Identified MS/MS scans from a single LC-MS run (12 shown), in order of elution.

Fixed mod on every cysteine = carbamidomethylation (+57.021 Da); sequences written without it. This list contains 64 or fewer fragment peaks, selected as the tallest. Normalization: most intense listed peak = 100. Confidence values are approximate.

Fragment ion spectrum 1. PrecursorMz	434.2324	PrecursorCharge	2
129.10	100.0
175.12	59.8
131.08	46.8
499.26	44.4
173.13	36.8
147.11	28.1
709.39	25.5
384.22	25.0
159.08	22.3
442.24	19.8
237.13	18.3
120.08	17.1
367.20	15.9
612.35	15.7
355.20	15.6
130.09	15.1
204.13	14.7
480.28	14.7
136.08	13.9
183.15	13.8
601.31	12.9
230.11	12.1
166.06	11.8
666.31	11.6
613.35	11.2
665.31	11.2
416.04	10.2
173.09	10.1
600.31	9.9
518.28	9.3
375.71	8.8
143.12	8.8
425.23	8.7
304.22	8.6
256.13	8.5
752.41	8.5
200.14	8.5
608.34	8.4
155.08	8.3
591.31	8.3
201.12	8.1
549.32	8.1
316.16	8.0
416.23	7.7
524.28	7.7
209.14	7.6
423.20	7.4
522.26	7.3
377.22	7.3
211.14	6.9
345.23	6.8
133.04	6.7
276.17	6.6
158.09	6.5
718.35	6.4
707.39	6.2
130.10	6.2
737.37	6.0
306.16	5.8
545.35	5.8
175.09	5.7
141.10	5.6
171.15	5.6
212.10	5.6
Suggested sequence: SATQLYGK
Estimated confidence: firm, 99%
Ion assignments: [(129.10, "y1-H2O"), (131.08, "a2"), (147.11, "y1"), (709.39, "y6"), (159.08, "b2"), (367.20, "y3"), (355.20, "y6²⁺"), (130.09, "y1-NH3"), (204.13, "y2"), (480.28, "y4"), (136.08, "imm. Y"), (425.23, "prec-H2O²⁺"), (608.34, "y5"), (591.31, "y5-NH3")]

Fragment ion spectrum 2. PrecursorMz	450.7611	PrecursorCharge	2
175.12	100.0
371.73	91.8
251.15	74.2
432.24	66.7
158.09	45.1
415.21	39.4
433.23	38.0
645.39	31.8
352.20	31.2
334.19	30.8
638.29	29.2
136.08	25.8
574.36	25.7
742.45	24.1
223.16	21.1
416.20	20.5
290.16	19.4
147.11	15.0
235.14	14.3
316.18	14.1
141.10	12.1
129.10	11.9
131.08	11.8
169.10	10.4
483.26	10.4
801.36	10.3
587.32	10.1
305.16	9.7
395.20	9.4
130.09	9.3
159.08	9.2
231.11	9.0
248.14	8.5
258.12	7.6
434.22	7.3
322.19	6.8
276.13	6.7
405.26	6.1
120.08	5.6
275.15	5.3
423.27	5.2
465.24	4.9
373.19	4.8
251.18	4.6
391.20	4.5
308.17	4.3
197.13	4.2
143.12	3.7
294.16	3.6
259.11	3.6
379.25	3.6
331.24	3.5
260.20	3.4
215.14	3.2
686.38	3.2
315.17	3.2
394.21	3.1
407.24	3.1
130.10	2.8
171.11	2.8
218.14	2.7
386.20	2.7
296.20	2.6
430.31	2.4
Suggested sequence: GTPAGSVALK
Estimated confidence: firm, 99%
Ion assignments: [(371.73, "y8²⁺"), (645.39, "y7"), (574.36, "y6"), (742.45, "y8"), (147.11, "y1"), (129.10, "y1-H2O"), (131.08, "a2"), (483.26, "PAGSVA internal"), (130.09, "y1-NH3"), (159.08, "b2"), (331.24, "y3"), (260.20, "y2"), (430.31, "y4")]
Likely interfering peptide: VYGADYGR (2+), giving y1 175.12, b4 391.20, y3 395.20, y6 638.29, y7 801.36

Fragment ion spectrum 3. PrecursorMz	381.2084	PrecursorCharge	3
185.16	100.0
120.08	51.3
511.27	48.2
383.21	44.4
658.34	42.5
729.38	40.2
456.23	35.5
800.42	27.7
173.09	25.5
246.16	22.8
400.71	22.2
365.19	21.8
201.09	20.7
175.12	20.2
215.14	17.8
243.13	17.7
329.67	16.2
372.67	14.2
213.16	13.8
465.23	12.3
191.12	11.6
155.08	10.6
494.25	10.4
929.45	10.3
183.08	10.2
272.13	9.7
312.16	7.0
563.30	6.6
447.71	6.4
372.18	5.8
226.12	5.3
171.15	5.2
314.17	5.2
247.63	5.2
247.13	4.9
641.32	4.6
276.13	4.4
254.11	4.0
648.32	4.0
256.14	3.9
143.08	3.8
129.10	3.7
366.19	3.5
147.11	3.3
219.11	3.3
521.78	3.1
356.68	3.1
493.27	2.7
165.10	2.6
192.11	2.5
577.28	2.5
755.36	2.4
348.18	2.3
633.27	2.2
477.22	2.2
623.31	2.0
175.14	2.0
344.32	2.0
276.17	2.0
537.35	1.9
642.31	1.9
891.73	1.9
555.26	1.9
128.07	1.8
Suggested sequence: VIEAAFQHAR
Estimated confidence: firm, 99%
Ion assignments: [(185.16, "a2"), (120.08, "imm. F"), (511.27, "y4"), (383.21, "y3"), (658.34, "y5"), (729.38, "y6"), (456.23, "y8-H2O²⁺"), (800.42, "y7"), (173.09, "EA-CO internal"), (246.16, "y2"), (400.71, "y7²⁺"), (365.19, "y6²⁺"), (201.09, "EA internal"), (175.12, "y1"), (215.14, "IE-CO internal"), (243.13, "IE internal"), (329.67, "y5²⁺"), (213.16, "b2"), (465.23, "y8²⁺"), (191.12, "AF-CO internal"), (494.25, "y4-NH3"), (929.45, "y8"), (183.08, "EA-H2O internal"), (272.13, "EAA internal"), (314.17, "IEA internal"), (247.63, "y4-NH3²⁺"), (641.32, "y5-NH3"), (276.13, "FQ internal"), (254.11, "EAA-H2O internal"), (256.14, "y4²⁺"), (143.08, "AA internal"), (366.19, "y3-NH3"), (219.11, "AF internal"), (521.78, "y9²⁺"), (356.68, "y6-NH3²⁺"), (192.11, "y3²⁺"), (348.18, "y9³⁺")]

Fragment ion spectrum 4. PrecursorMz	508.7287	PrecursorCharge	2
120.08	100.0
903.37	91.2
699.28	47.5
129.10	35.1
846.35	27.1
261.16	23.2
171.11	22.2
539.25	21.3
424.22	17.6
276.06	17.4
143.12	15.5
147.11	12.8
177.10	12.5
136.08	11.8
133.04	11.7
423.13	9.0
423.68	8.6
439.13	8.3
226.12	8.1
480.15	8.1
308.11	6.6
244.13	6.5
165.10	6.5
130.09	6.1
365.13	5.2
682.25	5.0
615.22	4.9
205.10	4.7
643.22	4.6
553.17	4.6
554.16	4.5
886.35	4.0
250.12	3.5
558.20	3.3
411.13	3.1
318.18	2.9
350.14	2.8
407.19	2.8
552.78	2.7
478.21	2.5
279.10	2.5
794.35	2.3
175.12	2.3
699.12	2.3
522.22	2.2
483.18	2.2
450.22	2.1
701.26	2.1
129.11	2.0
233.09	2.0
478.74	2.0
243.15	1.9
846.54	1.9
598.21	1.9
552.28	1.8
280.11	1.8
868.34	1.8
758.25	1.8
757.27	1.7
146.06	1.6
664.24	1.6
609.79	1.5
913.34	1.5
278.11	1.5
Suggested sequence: LGFCDYNK
Estimated confidence: firm, 99%
Ion assignments: [(120.08, "imm. F"), (903.37, "y7"), (699.28, "y5"), (129.10, "y1-H2O"), (846.35, "y6"), (261.16, "y2"), (171.11, "b2"), (539.25, "y4"), (424.22, "y3"), (276.06, "CD internal"), (143.12, "a2"), (147.11, "y1"), (177.10, "GF-CO internal"), (136.08, "imm. Y"), (133.04, "imm. C(cam)"), (423.13, "FCD internal"), (423.68, "y6²⁺"), (439.13, "CDY internal"), (480.15, "GFCD internal"), (308.11, "FC internal"), (244.13, "y2-NH3"), (130.09, "y1-NH3"), (365.13, "GFC internal"), (682.25, "y5-NH3"), (205.10, "GF internal"), (553.17, "CDYN internal"), (886.35, "y7-NH3"), (250.12, "YN-CO internal"), (318.18, "b3"), (350.14, "y5²⁺"), (407.19, "y3-NH3"), (478.21, "b4"), (279.10, "DY internal"), (522.22, "y4-NH3"), (243.15, "y2-H2O"), (280.11, "FC-CO internal"), (278.11, "YN internal")]

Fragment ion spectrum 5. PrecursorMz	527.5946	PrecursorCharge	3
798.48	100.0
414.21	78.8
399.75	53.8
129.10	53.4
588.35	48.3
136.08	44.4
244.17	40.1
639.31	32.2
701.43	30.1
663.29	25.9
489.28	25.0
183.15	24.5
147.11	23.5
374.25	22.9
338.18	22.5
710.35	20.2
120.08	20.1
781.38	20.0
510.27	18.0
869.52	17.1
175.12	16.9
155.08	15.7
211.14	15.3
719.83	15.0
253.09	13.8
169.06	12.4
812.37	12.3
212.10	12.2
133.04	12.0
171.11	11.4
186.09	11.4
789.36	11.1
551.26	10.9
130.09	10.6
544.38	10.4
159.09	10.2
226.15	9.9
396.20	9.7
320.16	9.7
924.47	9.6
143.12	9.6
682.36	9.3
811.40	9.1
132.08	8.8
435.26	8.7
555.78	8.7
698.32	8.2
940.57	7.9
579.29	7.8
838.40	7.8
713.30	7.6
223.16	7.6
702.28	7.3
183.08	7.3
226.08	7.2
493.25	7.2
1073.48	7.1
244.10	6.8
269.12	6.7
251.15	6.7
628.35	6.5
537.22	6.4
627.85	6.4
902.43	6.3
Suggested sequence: NQEVWLETKDYR
Estimated confidence: good, 90%
Ion assignments: [(136.08, "imm. Y"), (338.18, "y2"), (175.12, "y1"), (159.09, "imm. W"), (924.47, "y7"), (682.36, "y5"), (811.40, "y6"), (555.78, "y8²⁺"), (226.08, "b2-NH3")]

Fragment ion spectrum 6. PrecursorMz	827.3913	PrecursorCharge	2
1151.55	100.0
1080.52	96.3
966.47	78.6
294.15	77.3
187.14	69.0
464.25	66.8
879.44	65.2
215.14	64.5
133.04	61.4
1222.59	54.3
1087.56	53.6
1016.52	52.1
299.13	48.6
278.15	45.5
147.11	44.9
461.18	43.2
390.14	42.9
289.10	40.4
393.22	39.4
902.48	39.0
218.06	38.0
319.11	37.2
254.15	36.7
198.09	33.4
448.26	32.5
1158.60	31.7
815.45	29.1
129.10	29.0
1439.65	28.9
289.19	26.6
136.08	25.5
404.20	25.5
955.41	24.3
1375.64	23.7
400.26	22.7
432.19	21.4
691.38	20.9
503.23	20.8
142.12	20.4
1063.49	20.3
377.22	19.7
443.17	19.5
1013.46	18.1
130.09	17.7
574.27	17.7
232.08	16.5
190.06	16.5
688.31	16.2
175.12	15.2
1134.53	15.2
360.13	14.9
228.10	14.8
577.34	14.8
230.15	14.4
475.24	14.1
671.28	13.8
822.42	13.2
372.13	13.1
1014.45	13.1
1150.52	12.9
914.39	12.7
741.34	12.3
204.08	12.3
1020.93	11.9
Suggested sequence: ITGCAANSGMNIAVM(+15.99)K
Estimated confidence: firm, 99%
Ion assignments: [(1151.55, "y11"), (1080.52, "y10"), (966.47, "y9"), (294.15, "y2"), (187.14, "a2"), (464.25, "y4"), (879.44, "y8"), (215.14, "b2"), (133.04, "imm. C(cam)"), (1222.59, "y12"), (1087.56, "y11-CH4SO"), (1016.52, "y10-CH4SO"), (147.11, "y1"), (390.14, "TGCA internal"), (289.10, "GCA internal"), (393.22, "y3"), (902.48, "y9-CH4SO"), (218.06, "GC internal"), (319.11, "TGC internal"), (254.15, "b3-H2O"), (815.45, "y8-CH4SO"), (129.10, "y1-H2O"), (1439.65, "y14"), (404.20, "a4"), (1375.64, "y14-CH4SO"), (400.26, "y4-CH4SO"), (432.19, "b4"), (691.38, "y6"), (503.23, "b5"), (1063.49, "y10-NH3"), (130.09, "y1-NH3"), (574.27, "b6"), (232.08, "CA internal"), (190.06, "GC-CO internal"), (688.31, "b7"), (1134.53, "y11-NH3"), (360.13, "GCAA internal"), (577.34, "y5"), (230.15, "y2-CH4SO"), (671.28, "b7-NH3"), (822.42, "y7"), (204.08, "CA-CO internal")]

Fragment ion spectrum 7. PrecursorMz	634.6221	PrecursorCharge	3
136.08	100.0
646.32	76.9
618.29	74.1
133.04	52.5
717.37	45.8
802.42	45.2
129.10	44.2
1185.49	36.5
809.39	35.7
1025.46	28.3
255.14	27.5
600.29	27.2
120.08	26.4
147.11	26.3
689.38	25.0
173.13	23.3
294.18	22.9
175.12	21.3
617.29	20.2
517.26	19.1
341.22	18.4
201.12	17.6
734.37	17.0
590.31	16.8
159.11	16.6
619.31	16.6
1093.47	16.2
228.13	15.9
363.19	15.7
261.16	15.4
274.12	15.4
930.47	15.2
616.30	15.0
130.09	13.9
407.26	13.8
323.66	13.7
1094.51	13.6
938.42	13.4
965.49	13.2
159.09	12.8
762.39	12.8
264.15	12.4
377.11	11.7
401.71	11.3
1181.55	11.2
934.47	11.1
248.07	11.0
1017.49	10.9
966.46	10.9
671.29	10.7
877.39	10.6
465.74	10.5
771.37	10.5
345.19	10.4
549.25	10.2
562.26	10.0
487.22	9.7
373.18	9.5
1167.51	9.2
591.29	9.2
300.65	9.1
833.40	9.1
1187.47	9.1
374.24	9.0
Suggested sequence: RLSCTVCSEYPWSEK
Estimated confidence: firm, 99%
Ion assignments: [(136.08, "imm. Y"), (646.32, "y5"), (618.29, "b5"), (133.04, "imm. C(cam)"), (717.37, "b6"), (129.10, "y1-H2O"), (1185.49, "y9"), (809.39, "y6"), (1025.46, "y8"), (600.29, "b5-H2O"), (147.11, "y1"), (689.38, "a6"), (173.13, "LS-CO internal"), (517.26, "b4"), (201.12, "LS internal"), (590.31, "a5"), (1093.47, "b9"), (363.19, "y3"), (274.12, "WS internal"), (130.09, "y1-NH3"), (323.66, "y5²⁺"), (938.42, "y7"), (159.09, "imm. W"), (377.11, "CSE internal"), (248.07, "SC internal"), (877.39, "b7"), (300.65, "b5-H2O²⁺")]

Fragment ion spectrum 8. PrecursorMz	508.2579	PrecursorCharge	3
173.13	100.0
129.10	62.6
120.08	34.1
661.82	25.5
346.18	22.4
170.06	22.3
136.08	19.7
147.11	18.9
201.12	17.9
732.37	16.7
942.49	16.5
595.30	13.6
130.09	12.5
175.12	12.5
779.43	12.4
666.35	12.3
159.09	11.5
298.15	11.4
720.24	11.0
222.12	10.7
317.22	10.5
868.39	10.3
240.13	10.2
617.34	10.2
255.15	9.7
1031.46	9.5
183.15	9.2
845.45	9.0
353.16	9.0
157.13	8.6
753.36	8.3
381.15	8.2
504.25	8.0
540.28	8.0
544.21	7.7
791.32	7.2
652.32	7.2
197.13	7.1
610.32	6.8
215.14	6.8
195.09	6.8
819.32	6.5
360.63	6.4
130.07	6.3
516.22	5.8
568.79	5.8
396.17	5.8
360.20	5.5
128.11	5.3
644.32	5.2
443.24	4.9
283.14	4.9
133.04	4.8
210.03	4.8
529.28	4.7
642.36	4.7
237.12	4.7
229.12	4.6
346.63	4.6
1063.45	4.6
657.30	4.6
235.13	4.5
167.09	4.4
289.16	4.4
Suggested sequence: TVGEGHYISFDGLK
Estimated confidence: firm, 99%
Ion assignments: [(173.13, "a2"), (129.10, "y1-H2O"), (120.08, "imm. F"), (661.82, "y12²⁺"), (136.08, "imm. Y"), (147.11, "y1"), (201.12, "b2"), (942.49, "y8"), (130.09, "y1-NH3"), (779.43, "y7"), (666.35, "y6"), (317.22, "y3"), (240.13, "b3-H2O"), (381.15, "GEGH internal"), (540.28, "y9²⁺"), (195.09, "GH internal"), (568.79, "y10²⁺"), (167.09, "GH-CO internal")]

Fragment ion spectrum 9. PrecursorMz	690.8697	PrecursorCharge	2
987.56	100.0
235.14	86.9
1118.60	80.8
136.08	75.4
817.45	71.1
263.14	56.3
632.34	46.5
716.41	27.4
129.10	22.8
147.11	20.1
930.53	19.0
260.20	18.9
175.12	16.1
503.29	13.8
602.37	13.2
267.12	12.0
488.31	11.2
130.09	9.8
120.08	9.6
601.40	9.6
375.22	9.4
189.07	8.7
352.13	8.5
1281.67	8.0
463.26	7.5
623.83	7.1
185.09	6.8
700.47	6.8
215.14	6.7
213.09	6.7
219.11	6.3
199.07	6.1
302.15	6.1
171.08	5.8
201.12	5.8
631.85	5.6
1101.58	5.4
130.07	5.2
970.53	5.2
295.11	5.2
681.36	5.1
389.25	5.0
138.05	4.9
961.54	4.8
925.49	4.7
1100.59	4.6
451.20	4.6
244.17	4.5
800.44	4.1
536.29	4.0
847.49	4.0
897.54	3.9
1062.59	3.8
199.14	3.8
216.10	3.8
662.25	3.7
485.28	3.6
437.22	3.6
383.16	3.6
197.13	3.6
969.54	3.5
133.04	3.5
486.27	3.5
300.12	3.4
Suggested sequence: VYMGLTNVNTLR
Estimated confidence: firm, 99%
Ion assignments: [(987.56, "y9"), (235.14, "a2"), (1118.60, "y10"), (136.08, "imm. Y"), (817.45, "y7"), (263.14, "b2"), (716.41, "y6"), (930.53, "y8"), (175.12, "y1"), (503.29, "y4"), (602.37, "y5"), (267.12, "YM-CO internal"), (189.07, "MG internal"), (352.13, "YMG internal"), (1281.67, "y11"), (215.14, "LT internal"), (302.15, "MGL internal"), (1101.58, "y10-NH3"), (970.53, "y9-NH3"), (295.11, "YM internal"), (389.25, "y3"), (1100.59, "y10-H2O"), (451.20, "b4"), (216.10, "TN internal"), (197.13, "LT-H2O internal"), (969.54, "y9-H2O"), (486.27, "y4-NH3")]
Likely interfering peptide: ESTTNM(+15.99)VILDIK (2+), giving y1 147.11, y2 260.20, y3 375.22, y4 488.31, y5 601.40, y7 847.49, y8 961.54, y9 1062.59

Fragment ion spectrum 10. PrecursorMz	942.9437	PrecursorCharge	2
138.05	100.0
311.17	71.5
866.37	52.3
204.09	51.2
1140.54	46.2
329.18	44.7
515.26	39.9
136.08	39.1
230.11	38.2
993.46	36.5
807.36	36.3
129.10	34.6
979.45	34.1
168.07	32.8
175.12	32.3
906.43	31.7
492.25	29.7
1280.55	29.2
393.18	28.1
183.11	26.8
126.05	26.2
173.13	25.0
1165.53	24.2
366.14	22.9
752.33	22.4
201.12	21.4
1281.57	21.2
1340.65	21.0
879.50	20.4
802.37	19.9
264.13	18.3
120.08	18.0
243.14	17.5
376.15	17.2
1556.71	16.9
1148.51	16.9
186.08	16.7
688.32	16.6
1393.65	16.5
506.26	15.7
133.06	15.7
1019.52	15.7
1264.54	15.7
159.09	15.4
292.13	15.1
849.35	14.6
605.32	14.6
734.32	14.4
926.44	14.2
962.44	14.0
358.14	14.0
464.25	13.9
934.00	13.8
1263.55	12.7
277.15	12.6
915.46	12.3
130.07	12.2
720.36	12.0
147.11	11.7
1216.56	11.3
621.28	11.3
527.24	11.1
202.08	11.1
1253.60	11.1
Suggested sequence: VTQYLDWINKTM(+15.99)QDN
Estimated confidence: firm, 99%
Ion assignments: [(311.17, "b3-H2O"), (866.37, "y7"), (329.18, "b3"), (136.08, "imm. Y"), (230.11, "TQ internal"), (979.45, "y8"), (906.43, "b7"), (492.25, "b4"), (1280.55, "y10"), (393.18, "TQY internal"), (183.11, "b2-H2O"), (173.13, "a2"), (1165.53, "y9"), (752.33, "y6"), (201.12, "b2"), (802.37, "y7-CH4SO"), (264.13, "QY-CO internal"), (243.14, "NK internal"), (376.15, "y3"), (1556.71, "y12"), (1148.51, "y9-NH3"), (688.32, "y11-H2O²⁺"), (1393.65, "y11"), (133.06, "y1"), (1019.52, "b8"), (159.09, "imm. W"), (292.13, "QY internal"), (849.35, "y7-NH3"), (605.32, "b5"), (734.32, "y6-H2O"), (358.14, "y3-H2O"), (464.25, "a4"), (277.15, "YL internal"), (720.36, "b6"), (1216.56, "y10-CH4SO")]
Likely interfering peptide: VTGASESLFSVYEPQDR (2+), giving y1 175.12, y4 515.26, y6 807.36, y8 993.46, y9 1140.54, y11 1340.65

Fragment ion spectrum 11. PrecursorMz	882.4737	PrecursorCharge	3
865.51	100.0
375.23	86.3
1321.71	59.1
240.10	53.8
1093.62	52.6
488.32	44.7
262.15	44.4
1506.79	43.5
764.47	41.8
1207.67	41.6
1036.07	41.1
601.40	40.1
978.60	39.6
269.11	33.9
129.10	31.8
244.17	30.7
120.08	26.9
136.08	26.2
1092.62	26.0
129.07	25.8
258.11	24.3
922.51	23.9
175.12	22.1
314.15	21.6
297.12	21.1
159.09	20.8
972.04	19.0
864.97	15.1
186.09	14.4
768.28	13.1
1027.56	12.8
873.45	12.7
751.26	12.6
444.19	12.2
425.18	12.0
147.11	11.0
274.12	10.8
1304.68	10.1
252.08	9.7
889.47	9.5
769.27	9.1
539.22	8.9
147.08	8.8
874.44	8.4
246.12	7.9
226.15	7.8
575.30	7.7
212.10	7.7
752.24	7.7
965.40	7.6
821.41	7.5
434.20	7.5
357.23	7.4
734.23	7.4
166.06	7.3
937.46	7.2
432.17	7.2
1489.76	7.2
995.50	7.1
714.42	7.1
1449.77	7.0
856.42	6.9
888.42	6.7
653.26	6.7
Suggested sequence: TSSWIQVDFQRPVVISQVATQGAK
Estimated confidence: good, 90%
Ion assignments: [(1036.07, "b18²⁺"), (129.10, "y1-H2O"), (120.08, "imm. F"), (1092.62, "y20²⁺"), (258.11, "b3-H2O"), (922.51, "y17²⁺"), (159.09, "imm. W"), (972.04, "y18²⁺"), (1027.56, "b18-NH3²⁺"), (444.19, "b4-H2O"), (147.11, "y1"), (889.47, "y9"), (575.30, "y6")]

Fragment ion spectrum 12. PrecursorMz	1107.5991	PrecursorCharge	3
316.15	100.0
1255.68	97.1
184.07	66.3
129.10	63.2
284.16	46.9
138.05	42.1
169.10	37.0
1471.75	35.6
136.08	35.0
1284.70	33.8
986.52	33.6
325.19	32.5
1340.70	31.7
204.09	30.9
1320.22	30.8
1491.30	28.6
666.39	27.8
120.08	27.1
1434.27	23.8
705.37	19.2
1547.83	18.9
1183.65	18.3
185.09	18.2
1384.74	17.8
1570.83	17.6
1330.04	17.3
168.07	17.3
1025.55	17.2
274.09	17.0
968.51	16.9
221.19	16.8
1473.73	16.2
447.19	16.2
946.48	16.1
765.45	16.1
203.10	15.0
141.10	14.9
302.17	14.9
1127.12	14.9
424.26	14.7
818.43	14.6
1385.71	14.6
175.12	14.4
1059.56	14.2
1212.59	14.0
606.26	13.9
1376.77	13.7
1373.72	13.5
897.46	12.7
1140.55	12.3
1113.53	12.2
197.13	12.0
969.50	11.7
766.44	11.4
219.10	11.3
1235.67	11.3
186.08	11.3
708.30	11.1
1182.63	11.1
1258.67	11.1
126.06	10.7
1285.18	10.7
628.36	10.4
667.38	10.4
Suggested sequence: QTVSVISDGVPVQVLEVVSEPVLQIVQMGDR
Estimated confidence: good, 90%
Ion assignments: [(316.15, "ISD internal"), (1255.68, "y11"), (1471.75, "y13"), (986.52, "b10"), (325.19, "PVQ internal"), (666.39, "PVQVLE internal"), (1384.74, "y12"), (1570.83, "y14"), (968.51, "b10-H2O"), (946.48, "y8"), (424.26, "VPVQ internal"), (818.43, "y7"), (175.12, "y1"), (1059.56, "y9"), (606.26, "y5"), (969.50, "b10-NH3"), (1182.63, "b12"), (628.36, "b6")]

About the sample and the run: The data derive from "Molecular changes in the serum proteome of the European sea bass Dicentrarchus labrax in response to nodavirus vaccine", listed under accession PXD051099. Taxon: Dicentrarchus labrax. Sample details: material: blood serum. Digestion enzyme: trypsin. Recorded on Orbitrap Exploris 480.